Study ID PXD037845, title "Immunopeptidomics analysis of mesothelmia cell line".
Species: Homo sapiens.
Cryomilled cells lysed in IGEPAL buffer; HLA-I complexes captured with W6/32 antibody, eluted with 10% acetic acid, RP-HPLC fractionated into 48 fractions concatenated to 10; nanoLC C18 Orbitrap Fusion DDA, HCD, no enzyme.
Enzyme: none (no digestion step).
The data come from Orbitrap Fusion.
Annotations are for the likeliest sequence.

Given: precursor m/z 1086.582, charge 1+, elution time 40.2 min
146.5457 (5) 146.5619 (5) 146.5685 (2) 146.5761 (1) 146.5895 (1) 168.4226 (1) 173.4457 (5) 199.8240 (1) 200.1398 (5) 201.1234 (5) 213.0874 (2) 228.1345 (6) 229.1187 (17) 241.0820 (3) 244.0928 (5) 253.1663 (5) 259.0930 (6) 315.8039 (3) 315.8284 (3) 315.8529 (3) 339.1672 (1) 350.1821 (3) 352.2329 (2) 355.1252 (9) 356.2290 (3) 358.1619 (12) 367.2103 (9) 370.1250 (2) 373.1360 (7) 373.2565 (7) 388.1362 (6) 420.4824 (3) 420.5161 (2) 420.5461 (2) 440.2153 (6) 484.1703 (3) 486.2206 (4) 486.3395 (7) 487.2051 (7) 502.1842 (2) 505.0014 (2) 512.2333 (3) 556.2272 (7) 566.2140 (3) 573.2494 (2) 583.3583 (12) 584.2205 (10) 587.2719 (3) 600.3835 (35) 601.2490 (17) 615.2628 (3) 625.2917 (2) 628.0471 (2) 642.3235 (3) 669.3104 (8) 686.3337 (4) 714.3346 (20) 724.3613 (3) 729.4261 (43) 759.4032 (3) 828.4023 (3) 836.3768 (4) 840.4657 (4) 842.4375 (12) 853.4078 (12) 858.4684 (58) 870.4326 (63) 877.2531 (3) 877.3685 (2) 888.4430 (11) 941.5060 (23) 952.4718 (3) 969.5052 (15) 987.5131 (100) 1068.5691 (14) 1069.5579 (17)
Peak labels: 200.1398 [int(NI-CO)]; 201.1234 [a2]; 228.1345 [int(NI)]; 229.1187 [b2]; 241.0820 [int(EE-H2O)]; 244.0928 [int(EN)]; 259.0930 [int(EE)]; 355.1252 [int(EEN-H2O)]; 358.1619 [b3]; 370.1250 [int(EEE-H2O)]; 373.1360 [int(EEN)]; 373.2565 [y3]; 388.1362 [int(EEE)]; 486.2206 [int(EENI)]; 486.3395 [y4]; 487.2051 [b4]; 573.2494 [a5]; 583.3583 [y5-NH3]; 584.2205 [b5-NH3]; 600.3835 [y5]; 601.2490 [b5]; 686.3337 [a6]; 714.3346 [b6]; 729.4261 [y6]; 840.4657 [y7-H2O]; 842.4375 [a7]; 853.4078 [b7-NH3]; 858.4684 [y7]; 870.4326 [b7]; 941.5060 [a8]; 952.4718 [b8-NH3]; 969.5052 [b8]; 987.5131 [y8]; 1068.5691 [p-H2O]; 1069.5579 [p-NH3]
Shortlist:
1) VEEENIRVV [99%]
Modified residues: none
Elemental formula: C46H79N13O17
Theoretical neutral mass: 1085.5717 Da
Bonds covered: 8 of 8
Observed mass: 1085.575 Da